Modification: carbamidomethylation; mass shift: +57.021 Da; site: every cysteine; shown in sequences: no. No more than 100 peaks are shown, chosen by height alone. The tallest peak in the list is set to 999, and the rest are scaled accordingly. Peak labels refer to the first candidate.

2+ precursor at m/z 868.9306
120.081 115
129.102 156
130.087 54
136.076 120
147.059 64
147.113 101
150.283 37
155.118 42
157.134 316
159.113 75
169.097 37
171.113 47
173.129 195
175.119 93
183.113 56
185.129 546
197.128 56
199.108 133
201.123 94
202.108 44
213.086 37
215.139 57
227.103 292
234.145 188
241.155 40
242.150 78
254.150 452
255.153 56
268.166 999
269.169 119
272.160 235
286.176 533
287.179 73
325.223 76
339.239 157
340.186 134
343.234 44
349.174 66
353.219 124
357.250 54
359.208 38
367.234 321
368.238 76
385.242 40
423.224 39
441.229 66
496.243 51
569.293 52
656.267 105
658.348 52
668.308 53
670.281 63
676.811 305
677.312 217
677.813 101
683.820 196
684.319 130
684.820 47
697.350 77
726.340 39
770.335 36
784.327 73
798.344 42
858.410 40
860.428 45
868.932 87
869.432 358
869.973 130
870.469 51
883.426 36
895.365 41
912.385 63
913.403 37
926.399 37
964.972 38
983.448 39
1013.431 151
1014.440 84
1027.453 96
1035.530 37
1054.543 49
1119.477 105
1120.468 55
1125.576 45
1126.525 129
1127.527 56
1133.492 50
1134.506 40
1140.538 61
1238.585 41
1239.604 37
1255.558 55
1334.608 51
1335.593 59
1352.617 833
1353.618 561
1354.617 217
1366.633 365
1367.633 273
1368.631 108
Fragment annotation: 147.113: y1, 234.145: y2, 349.174: y3, 496.243: y4, 656.267: y5, 784.327: y6, 912.385: y7, 1013.431: y8, 1126.525: y9, 1255.558: y10, 1352.617: y11, 676.811: y11^2, 726.340: y12^2, 185.129: b2, 286.176: b3, 385.242: b4, 129.102: y1-18, 130.087: y1-17, 895.365: y7-17, 1334.608: y11-18, 1335.593: y11-17, 668.308: y11-17^2, 268.166: b3-18, 367.234: b4-18, 157.134: a2, 357.250: a4, 860.428: precursor-17^2, 868.932: precursor^2, 173.129: int. TV-28, 183.113: int. TV-18, 197.128: int. VP, 199.108: int. PE-28, 201.123: int. TV, 215.139: int. LT, 227.103: int. PE, 340.186: int. PEL, 569.293: int. PELTQ, 697.350: int. PELTQQ, 120.081: F immonium, 269.169: b3-18 isotope, 287.179: b3 isotope, 368.238: b4-18 isotope, 677.312: y11^2 isotope, 677.813: y11^2 2nd isotope, 1014.440: y8 isotope, 1127.527: y9 isotope, 1353.618: y11 isotope, 1354.617: y11 2nd isotope
First choice: ALTVPELTQQCFDSK - almost certain
Modified residues: only the fixed ones
Calculated monoisotopic mass: 1735.8451 Da
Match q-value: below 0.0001
Species: Ectocarpus siliculosus
Observed mass: 1735.847 Da
Order taken from the database: A1-L2

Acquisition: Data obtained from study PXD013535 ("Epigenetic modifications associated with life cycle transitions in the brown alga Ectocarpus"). Sample: Ectocarpus siliculosus. Sample conditions: strain: Ec32; material: histones from isolated nuclei; extract: acid-extracted histones, SDS-PAGE gel band, protease digest. The enzyme used for digestion was trypsin. MS instrument: Q Exactive HF-X | fragmentation: HCD.